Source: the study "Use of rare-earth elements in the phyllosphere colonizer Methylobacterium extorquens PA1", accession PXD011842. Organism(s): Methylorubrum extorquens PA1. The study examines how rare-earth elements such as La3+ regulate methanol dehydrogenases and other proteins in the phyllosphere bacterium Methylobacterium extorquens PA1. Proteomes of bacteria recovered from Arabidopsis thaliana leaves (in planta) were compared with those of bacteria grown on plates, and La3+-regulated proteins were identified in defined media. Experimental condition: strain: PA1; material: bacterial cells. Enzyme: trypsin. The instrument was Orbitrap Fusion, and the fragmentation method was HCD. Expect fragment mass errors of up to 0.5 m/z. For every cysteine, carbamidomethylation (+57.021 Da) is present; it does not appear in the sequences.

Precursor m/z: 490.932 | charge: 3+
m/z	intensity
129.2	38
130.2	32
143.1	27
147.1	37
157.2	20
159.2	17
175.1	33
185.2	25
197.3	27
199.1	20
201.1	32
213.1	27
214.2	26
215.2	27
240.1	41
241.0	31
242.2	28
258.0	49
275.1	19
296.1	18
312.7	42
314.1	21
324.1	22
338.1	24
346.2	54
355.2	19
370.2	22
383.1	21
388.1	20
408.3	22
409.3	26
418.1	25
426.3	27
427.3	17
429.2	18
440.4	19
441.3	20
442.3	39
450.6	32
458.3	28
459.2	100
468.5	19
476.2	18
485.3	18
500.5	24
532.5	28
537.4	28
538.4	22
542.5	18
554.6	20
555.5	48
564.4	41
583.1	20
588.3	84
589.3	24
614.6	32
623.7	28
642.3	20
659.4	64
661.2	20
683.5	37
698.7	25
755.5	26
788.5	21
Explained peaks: 147.1 [y1] | 275.1 [y2] | 346.2 [y3] | 459.2 [y4] | 588.3 [y5] | 659.4 [y6] | 788.5 [y7] | 355.2 [b3] | 426.3 [b4] | 555.5 [b5] | 442.3 [b8²⁺] | 441.3 [y4-H2O] | 409.3 [b4-NH3] | 485.3 [precursor-H2O³⁺] | 589.3 [y5 isotope]
Ranked matches:
1) QLIAEQEAEIAQK 99%
Modifications: none
Calculated mass: 1469.7726 Da
Intensity explained: 32%
Protein's organism: Methylorubrum extorquens
Measured neutral mass: 1469.774 Da
Order not fixed by the main ion series: Q1-I3